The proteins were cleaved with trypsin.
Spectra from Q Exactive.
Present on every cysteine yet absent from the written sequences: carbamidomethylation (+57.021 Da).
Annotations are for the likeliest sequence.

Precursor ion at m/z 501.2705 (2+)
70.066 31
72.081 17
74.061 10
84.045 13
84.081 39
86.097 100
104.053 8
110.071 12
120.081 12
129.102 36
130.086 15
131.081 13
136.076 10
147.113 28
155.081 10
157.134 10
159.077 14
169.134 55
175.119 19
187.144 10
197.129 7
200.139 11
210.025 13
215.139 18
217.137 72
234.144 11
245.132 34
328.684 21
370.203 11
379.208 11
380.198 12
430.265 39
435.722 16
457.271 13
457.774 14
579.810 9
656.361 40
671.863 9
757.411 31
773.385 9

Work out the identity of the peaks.
147.113 [y1], 234.144 [y2], 430.265 [y4], 656.361 [y6], 328.684 [y6²⁺], 757.411 [y7], 379.208 [y7²⁺], 245.132 [b2], 129.102 [y1-H2O], 130.086 [y1-NH3], 370.203 [y7-H2O²⁺], 435.722 [y8-H2O²⁺], 217.137 [a2], 169.134 [internal PV-CO], 197.129 [internal PV], 70.066 [Imm-P], 72.081 [Imm-V], 74.061 [Imm-T], 84.045 [Imm-E-H2O], 84.081 [Imm-K-NH3], 86.097 [Imm-L/I], 104.053 [Imm-M]

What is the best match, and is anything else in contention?
LMTPEPVSK
Probability correct: 99%

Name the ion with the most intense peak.
At m/z 86.097 the ion is Imm-L/I, which denotes the immonium ion of leucine or isoleucine.